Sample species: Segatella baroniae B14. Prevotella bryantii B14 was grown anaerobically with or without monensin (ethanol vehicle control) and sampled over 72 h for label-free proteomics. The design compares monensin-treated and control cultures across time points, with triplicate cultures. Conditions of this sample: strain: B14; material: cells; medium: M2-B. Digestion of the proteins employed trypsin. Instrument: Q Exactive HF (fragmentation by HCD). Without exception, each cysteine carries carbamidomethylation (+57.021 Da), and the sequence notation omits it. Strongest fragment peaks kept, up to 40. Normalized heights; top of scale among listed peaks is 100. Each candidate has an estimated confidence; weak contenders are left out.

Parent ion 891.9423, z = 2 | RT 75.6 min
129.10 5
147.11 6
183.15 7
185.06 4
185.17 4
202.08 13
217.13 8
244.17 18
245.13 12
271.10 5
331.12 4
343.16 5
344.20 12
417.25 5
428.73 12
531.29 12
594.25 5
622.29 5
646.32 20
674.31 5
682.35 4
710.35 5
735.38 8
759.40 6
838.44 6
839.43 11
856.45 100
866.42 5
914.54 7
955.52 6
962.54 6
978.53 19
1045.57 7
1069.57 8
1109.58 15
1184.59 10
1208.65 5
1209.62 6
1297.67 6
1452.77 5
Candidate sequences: {"SNEPFVMPYM[Oxidation]TIIPK": 0.95, "SNEPFVM[Oxidation]PYMTIIPK": 0.05}
Modified residues: oxidation on M10
Chemical formula: C82H127N17O23S2
Monoisotopic mass: 1781.8732 Da
Precursor mass error: -1.8 ppm
From protein: Uncharacterized protein (PBR_1730, D8DW09)
Neutral mass: 1781.870 Da
Order not fixed by the main ion series: S1-N2, P4-F5, P8-I13
Peaks accounted for (first sequence): y(1)-H2O 129.10, y(1) 147.11, b(2)-NH3 185.06, b(2) 202.08, y(2) 244.17, b(3) 331.12, int. PFV 344.20, int. PYM[Oxidation]TI 622.29, a(6) 646.32, b(6) 674.31, int. PYM[Oxidation]TII 735.38, y(14)-H2O++ 839.43, y(8) 978.53, y(9)-CH4SO 1045.57, y(9) 1109.58, y(10) 1208.65, y(12) 1452.77